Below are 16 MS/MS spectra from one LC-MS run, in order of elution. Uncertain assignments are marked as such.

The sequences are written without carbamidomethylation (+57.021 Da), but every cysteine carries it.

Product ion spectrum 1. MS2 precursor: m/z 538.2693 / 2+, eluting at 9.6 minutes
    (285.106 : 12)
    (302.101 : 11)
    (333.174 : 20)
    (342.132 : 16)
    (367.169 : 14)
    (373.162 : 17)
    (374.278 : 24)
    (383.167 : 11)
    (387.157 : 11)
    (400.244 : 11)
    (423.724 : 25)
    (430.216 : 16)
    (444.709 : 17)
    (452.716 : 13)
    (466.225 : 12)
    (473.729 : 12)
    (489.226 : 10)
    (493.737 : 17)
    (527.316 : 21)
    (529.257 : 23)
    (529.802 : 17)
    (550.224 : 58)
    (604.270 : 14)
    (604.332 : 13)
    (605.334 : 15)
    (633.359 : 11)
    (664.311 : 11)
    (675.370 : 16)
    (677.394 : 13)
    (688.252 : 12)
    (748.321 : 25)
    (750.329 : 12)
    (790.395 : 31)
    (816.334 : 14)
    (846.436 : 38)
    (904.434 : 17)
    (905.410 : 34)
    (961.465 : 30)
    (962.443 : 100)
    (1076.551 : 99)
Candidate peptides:
1. LGDN(+0.98)ADDVKK (very strong)
Cleavages seen: 5 of 9; Neutral mass: 1074.524 Da; Residues the ladder does not order: G2-D3, V8-K10
Identified fragments: int(DN(+0.98)A) (302.10); y3 (374.28); precursor-H2O++ (529.26); y5 (604.33); y6 (675.37); y7 (790.40); y9 (962.44)

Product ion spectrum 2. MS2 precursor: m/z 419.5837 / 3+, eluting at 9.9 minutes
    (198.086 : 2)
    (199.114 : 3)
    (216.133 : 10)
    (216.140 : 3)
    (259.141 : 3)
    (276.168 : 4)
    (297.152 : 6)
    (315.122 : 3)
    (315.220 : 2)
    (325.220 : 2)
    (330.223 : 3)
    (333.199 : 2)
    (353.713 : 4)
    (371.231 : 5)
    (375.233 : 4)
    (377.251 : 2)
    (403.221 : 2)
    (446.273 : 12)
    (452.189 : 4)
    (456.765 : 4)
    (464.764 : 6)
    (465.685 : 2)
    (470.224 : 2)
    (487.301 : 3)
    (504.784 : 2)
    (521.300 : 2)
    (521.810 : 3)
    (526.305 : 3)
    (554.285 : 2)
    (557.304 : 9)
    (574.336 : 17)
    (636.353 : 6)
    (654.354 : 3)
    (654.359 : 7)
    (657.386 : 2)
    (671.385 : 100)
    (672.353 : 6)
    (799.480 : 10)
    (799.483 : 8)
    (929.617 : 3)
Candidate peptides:
1. SKIEKPQAVTR (very strong)
Cleavages seen: 8 of 10; Neutral mass: 1255.729 Da; Residues the ladder does not order: S1-K2, T10-R11
Identified fragments: b2 (216.13); y2-NH3 (259.14); y2 (276.17); b6-H2O++ (333.20); int(KIE) (371.23); y3 (375.23); y4 (446.27); y8++ (464.76); y9++ (521.30); y5-NH3 (557.30); y5 (574.34); y6-NH3 (654.36); y6 (671.39); y7 (799.48)

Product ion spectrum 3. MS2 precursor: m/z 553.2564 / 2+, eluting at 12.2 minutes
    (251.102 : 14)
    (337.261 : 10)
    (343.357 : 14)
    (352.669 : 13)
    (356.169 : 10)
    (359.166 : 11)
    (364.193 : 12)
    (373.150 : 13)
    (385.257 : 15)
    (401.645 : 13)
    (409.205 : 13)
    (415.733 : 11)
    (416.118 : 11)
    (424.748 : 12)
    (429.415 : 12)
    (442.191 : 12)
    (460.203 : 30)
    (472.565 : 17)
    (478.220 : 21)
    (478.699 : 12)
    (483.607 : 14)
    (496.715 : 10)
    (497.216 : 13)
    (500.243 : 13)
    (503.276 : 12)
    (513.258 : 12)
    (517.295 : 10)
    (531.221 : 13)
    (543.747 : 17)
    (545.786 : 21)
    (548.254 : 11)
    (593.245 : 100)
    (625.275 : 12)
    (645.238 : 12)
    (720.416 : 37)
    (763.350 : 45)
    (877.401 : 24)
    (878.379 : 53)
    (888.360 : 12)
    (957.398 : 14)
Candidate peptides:
1. LNN(+0.98)GLDDESK (strong)
Cleavages seen: 5 of 9; Neutral mass: 1104.498 Da; Residues the ladder does not order: G4-L5, D7-K10
Identified fragments: y4-H2O (460.20); y4 (478.22); y9++ (496.72); y5 (593.25); y7 (763.35); y8 (878.38)

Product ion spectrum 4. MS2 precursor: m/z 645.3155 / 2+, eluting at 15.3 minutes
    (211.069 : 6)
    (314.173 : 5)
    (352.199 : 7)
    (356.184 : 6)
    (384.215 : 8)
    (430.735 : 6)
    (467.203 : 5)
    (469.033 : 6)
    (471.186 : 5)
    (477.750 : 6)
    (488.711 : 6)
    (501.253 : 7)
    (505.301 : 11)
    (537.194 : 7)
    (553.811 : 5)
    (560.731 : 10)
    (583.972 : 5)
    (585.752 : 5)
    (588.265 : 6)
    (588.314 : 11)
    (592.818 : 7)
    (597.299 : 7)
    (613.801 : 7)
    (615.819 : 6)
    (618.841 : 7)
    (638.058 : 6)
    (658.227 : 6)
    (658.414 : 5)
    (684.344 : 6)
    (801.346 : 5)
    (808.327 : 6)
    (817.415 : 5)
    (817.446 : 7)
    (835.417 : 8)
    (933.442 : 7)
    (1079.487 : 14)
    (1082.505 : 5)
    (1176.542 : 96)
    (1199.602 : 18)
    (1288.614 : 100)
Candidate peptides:
1. LPEN(+0.98)DSGAAVSTK (moderate)
Neutral mass: 1288.616 Da
Identified fragments: y10-NH3++ (467.20); y5 (505.30); y9-H2O (817.42); y9 (835.42); y11 (1079.49); y12 (1176.54)

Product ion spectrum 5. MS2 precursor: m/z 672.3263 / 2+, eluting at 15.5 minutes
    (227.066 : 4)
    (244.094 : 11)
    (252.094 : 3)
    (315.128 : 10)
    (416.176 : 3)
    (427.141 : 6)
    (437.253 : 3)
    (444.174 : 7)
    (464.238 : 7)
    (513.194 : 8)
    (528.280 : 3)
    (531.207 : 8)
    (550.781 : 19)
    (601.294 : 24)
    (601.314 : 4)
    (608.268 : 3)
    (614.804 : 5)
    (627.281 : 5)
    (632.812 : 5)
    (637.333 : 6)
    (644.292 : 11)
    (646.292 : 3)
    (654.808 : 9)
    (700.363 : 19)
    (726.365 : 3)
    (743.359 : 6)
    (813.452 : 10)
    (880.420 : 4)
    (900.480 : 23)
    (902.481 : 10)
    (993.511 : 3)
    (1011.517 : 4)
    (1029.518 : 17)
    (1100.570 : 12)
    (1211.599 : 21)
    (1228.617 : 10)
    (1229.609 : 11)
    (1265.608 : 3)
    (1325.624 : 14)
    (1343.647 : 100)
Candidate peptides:
1. N(+0.98)QAESLVHSTEK (strong)
2. NQ(+0.98)AESLVHSTEK (very weak)
The site of the modification is ambiguous.
Cleavages seen: 8 of 11; Neutral mass: 1342.638 Da; Residues the ladder does not order: S9-K12
Identified fragments (first sequence): b2-NH3 (227.07); b2 (244.09); b3 (315.13); a4 (416.18); b4-NH3 (427.14); int(SLVH) (437.25); b4 (444.17); y4 (464.24); b5-H2O (513.19); b5 (531.21); y10++ (550.78); y5 (601.29); b6 (644.29); y6 (700.36); b7 (743.36); y7 (813.45); b8 (880.42); y8 (900.48); y9-H2O (1011.52); y9 (1029.52); y10 (1100.57); y11-NH3 (1211.60); y11 (1228.62); precursor (1343.65)

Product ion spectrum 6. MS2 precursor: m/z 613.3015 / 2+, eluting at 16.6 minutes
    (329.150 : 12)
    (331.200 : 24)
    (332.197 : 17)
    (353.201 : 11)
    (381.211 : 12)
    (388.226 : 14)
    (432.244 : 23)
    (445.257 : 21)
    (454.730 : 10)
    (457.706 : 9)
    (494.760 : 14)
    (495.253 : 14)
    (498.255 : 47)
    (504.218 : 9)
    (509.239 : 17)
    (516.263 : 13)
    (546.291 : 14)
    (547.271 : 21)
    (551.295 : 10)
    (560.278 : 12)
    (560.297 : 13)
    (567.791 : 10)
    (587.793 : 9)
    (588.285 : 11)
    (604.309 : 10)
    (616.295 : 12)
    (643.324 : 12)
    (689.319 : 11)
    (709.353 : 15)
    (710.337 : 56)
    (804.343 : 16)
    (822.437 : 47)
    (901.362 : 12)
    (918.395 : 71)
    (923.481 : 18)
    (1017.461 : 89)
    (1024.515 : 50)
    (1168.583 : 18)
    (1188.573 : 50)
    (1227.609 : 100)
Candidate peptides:
1. AETTLYNTPSK isolated at M+1 (moderate)
Neutral mass: 1224.588 Da (M+1 peak)
Identified fragments: y3 (331.20); y4 (432.24); b5-H2O (498.26); b5 (516.26); y5 (546.29); y6 (709.35); y7 (822.44); y8 (923.48); y9 (1024.52)

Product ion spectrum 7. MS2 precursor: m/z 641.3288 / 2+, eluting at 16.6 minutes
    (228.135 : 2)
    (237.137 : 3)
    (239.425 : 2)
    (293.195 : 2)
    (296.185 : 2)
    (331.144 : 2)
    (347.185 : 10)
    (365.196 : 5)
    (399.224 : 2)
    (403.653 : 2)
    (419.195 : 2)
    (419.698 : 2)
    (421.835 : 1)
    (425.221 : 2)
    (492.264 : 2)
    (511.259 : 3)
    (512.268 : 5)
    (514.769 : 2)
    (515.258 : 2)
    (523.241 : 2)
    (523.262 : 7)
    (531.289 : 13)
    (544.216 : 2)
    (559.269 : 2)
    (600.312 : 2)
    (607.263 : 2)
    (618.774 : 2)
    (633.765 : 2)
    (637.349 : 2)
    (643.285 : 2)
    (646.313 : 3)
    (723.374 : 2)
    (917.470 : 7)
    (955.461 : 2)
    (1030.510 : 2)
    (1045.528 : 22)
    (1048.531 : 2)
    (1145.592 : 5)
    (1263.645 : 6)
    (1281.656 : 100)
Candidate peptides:
1. HVQGTLN(+0.98)GIGER (moderate)
Neutral mass: 1280.643 Da
Identified fragments: int(GIG) (228.14); b2 (237.14); b3-H2O (347.19); b3 (365.20); int(LN(+0.98)GI) (399.22); b5 (523.26); y5 (531.29); y6 (646.31); y9 (917.47); y10 (1045.53); precursor (1281.66)

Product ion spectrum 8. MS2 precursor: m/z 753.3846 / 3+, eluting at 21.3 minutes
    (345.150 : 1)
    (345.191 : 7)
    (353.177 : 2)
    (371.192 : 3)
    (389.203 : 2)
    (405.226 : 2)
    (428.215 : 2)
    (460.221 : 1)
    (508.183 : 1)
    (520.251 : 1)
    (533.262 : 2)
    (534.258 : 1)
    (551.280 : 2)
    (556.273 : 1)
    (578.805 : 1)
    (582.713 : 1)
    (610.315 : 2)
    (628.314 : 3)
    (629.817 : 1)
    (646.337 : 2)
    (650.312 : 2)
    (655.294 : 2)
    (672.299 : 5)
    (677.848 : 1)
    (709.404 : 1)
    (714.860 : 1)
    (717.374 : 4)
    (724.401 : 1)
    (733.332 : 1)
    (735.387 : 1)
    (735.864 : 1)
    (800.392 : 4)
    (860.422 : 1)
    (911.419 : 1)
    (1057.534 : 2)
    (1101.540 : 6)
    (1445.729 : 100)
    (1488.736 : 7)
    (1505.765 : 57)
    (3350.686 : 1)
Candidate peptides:
1. VGEEEQVLDIERARLTEDR isolated at M+1 (very weak)
Neutral mass: 2257.132 Da (M+1 peak)
Identified fragments: y12-NH3++ (735.39)

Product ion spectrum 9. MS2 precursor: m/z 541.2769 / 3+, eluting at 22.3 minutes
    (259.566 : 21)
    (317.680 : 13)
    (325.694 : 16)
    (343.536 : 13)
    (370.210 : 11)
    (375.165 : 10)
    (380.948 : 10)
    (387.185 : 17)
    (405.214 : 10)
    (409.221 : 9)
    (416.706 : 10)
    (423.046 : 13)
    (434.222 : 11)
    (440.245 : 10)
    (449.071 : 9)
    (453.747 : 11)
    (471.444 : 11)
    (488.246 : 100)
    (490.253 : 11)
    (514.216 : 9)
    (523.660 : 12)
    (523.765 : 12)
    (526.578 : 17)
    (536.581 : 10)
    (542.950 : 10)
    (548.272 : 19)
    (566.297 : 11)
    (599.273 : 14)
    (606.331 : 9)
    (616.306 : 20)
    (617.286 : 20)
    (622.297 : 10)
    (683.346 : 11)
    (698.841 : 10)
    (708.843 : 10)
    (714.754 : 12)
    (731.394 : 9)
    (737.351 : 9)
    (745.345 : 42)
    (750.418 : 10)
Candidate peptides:
1. IQHWIAQGAQ(+0.98)PTDR (moderate)
Neutral mass: 1620.809 Da
Identified fragments: y4 (488.25); b4-NH3 (548.27); y5-H2O (599.27); b11++ (616.31); y5 (617.29); y11++ (622.30); b6-H2O (731.39); y7 (745.35)

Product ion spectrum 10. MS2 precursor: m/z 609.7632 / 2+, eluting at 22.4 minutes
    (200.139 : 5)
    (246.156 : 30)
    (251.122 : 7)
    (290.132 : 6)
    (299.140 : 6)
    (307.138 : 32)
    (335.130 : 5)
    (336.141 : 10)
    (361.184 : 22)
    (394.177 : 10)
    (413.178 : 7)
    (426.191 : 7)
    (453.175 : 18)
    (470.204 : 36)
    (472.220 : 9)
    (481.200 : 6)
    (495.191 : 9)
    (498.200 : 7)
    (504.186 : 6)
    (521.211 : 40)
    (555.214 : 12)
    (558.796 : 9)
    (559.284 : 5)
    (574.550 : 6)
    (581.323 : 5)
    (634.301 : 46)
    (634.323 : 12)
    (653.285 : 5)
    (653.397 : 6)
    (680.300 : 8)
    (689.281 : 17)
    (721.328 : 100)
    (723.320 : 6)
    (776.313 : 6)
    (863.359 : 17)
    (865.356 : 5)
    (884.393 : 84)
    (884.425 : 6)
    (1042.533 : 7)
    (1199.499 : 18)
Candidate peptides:
1. GGGYYSLCN(+0.98)AR (very strong)
Cleavages seen: 6 of 10; Neutral mass: 1217.512 Da; Residues the ladder does not order: G1-Y4, A10-R11
Identified fragments: y2 (246.16); a4 (307.14); b4 (335.13); y3 (361.18); a5 (470.20); b5 (498.20); y4-NH3 (504.19); y4 (521.21); y5 (634.30); b7-H2O (680.30); y6 (721.33); y7 (884.39)

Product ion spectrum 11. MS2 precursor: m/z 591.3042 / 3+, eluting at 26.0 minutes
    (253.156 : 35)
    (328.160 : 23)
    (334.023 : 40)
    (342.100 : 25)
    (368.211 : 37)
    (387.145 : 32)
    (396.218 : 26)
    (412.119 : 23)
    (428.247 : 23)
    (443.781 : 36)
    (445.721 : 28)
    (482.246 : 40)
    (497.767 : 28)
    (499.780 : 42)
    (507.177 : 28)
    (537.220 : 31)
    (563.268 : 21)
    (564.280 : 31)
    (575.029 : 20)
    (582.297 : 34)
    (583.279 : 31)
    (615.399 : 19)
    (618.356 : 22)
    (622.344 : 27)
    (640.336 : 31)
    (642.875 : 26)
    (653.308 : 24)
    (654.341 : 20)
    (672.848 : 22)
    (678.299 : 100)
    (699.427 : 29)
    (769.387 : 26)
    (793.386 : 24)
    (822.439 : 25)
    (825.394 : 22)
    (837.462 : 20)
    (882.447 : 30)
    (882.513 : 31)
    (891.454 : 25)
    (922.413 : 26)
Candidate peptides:
1. EVAKPN(+0.98)ELVLDDETAK (weak)
Neutral mass: 1770.891 Da
Identified fragments: b4 (428.25); y8++ (445.72); y5 (563.27); b6 (640.34); y6 (678.30); b7 (769.39); b8 (882.45)

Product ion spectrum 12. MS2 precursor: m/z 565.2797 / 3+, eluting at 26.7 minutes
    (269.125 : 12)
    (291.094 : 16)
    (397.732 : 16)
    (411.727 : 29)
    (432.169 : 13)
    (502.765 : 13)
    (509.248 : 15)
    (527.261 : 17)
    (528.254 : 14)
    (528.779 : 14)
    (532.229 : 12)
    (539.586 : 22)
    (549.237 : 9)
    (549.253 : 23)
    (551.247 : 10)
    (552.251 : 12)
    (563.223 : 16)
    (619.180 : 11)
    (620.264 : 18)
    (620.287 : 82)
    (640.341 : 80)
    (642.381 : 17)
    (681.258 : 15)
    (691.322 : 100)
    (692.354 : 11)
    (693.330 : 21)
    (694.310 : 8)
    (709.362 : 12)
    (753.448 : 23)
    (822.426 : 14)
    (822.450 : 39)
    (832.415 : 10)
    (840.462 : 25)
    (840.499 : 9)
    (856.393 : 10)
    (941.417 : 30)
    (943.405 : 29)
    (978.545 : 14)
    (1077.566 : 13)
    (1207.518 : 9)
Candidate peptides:
1. RPN(+0.98)GTLISYAACGANK (strong)
Cleavages seen: 7 of 15; Neutral mass: 1692.817 Da; Residues the ladder does not order: R1-T5, C12-K16
Identified fragments: b8-H2O++ (411.73); b5-H2O (509.25); b5 (527.26); b10-H2O++ (528.78); y5-NH3 (532.23); y5 (549.24); y6 (620.29); b6 (640.34); y7 (691.32); b8-H2O (822.45); b8 (840.46); y9 (941.42)

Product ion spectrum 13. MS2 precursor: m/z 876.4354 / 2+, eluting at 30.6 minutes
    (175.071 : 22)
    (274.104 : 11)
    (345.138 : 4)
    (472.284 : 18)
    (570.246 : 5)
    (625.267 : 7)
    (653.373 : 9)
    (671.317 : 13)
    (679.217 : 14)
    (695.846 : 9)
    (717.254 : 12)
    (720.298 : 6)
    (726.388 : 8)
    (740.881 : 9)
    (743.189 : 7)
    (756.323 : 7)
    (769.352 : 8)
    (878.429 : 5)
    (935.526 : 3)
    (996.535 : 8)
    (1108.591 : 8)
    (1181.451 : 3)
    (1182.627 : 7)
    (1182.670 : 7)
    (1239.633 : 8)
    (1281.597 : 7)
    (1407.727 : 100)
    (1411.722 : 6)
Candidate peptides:
1. SDAAPAGGEPDNVVSLPR (strong)
Cleavages seen: 6 of 17; Neutral mass: 1750.856 Da; Residues the ladder does not order: S1-A3, P5-A6, G8-E9, P10-V14, S15-R18
Identified fragments: a2 (175.07); b3 (274.10); b4 (345.14); y4 (472.28); b7 (570.25); y14-NH3++ (695.85); b9 (756.32); y9 (996.54); y11 (1182.63); y12 (1239.63); y14 (1407.73)

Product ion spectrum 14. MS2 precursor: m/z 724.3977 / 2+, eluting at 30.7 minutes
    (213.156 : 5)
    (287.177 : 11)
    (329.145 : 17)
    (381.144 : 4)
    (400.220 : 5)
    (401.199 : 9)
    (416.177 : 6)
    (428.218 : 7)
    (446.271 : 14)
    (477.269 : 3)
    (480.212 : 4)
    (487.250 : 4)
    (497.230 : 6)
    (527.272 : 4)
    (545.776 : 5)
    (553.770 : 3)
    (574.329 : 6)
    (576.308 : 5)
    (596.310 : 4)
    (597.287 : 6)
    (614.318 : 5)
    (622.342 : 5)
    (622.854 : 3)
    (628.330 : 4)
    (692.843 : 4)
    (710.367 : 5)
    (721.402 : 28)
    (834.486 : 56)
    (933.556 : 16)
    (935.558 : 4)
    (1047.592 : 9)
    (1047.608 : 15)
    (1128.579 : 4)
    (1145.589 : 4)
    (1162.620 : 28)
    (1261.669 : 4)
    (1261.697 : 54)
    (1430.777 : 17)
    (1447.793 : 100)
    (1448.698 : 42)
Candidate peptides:
1. SVVN(+0.98)NVLFQGNKK (very strong)
Cleavages seen: 8 of 12; Neutral mass: 1446.781 Da; Residues the ladder does not order: S1-V2, G10-K13
Identified fragments: int(VN(+0.98)N) (329.15); b4 (401.20); int(VVN(+0.98)N) (428.22); y4 (446.27); b5-H2O (497.23); y5 (574.33); b6-H2O (596.31); b6-NH3 (597.29); b6 (614.32); b7-NH3 (710.37); y6 (721.40); y7 (834.49); y8 (933.56); y9 (1047.59); y10-NH3 (1145.59); y10 (1162.62); y11 (1261.70); precursor (1447.79)

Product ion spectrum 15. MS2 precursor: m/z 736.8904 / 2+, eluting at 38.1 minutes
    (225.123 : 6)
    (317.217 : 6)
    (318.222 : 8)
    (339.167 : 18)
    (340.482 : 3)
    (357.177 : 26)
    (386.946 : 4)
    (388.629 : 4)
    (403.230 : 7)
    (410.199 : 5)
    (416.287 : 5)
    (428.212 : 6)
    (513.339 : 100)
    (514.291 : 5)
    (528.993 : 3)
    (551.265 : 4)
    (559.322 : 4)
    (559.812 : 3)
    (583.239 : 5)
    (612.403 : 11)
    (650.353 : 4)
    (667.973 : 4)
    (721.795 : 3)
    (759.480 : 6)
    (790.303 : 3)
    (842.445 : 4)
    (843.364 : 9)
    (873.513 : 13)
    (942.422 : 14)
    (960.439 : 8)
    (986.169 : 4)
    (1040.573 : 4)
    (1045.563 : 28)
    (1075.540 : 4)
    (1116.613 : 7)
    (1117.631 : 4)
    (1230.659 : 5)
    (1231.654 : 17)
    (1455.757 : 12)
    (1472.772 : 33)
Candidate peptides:
1. ELNAN(+0.98)GNFVPVIGK (strong)
Cleavages seen: 9 of 13; Neutral mass: 1471.766 Da; Residues the ladder does not order: E1-L2, N5-G6, I12-K14
Identified fragments: b2-H2O (225.12); y3 (317.22); b3-H2O (339.17); b3 (357.18); b4-H2O (410.20); y4 (416.29); b4 (428.21); y5 (513.34); b6-NH3 (583.24); y6 (612.40); y7 (759.48); b8-H2O (843.36); y8 (873.51); b9-H2O (942.42); b9 (960.44); y10 (1045.56); y11 (1116.61); y12 (1230.66); precursor (1472.77)

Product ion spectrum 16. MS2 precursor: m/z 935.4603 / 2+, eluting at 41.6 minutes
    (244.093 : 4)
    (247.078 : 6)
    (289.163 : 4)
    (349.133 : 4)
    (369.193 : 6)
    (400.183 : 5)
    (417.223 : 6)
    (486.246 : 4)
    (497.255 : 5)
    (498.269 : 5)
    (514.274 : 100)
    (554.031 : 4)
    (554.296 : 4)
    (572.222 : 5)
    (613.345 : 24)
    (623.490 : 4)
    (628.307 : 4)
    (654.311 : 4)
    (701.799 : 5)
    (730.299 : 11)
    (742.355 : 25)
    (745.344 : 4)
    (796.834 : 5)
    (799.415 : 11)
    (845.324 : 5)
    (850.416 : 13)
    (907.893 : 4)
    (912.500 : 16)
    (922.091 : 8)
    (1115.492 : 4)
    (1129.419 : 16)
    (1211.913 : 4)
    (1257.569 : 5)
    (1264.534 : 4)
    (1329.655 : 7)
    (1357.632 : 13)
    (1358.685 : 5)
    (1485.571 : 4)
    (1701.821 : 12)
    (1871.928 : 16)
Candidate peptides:
1. AVNDN(+0.98)GASDILWVPGANR (strong)
Cleavages seen: 11 of 17; Neutral mass: 1868.906 Da; Residues the ladder does not order: A1-V2, N3-D4, N5-G6, A7-S8, G15-A16, N17-R18
Identified fragments: int(N(+0.98)GA) (244.09); y2 (289.16); b4 (400.18); y4 (417.22); y5-NH3 (497.26); y5 (514.27); b6 (572.22); y6 (613.35); b8 (730.30); y7 (799.42); b9 (845.32); y16++ (850.42); y8 (912.50); b12 (1257.57)

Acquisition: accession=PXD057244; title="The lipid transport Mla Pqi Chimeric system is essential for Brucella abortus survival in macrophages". Taxonomy: Brucella abortus. Sample conditions: material: cell lysate; extract: Strep-tag affinity pull-down of MpcA (MagStrep XT beads). The protease here was trypsin. Mass spectrometer: timsTOF Pro.